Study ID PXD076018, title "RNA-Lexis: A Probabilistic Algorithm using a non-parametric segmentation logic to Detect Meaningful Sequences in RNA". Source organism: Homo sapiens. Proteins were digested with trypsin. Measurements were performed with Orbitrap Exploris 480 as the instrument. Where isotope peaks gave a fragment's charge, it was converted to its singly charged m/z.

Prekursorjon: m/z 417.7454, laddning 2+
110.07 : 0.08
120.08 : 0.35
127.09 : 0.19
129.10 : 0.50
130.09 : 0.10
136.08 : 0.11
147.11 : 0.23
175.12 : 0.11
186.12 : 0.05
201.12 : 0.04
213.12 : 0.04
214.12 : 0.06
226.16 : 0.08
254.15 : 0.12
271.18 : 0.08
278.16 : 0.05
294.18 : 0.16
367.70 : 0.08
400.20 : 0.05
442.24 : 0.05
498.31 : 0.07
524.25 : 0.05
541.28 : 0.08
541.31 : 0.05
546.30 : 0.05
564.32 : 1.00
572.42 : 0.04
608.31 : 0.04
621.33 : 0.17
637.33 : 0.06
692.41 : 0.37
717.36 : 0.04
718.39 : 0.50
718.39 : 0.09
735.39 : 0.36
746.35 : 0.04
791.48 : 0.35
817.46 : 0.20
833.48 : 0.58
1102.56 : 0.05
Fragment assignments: 147.11 = y1 | 294.18 = y2 | 254.15 = y4++ | 564.32 = y5 | 692.41 = y6 | 271.18 = b2 | 442.24 = b4 | 541.31 = b5 | 129.10 = y1-H2O | 130.09 = y1-NH3 | 120.08 = immonium F
Top candidate: [Carbamyl]-VKGNVFK, 70% or VK[Carbamyl]GNVFK, 10%
The peaks do not settle the modification site.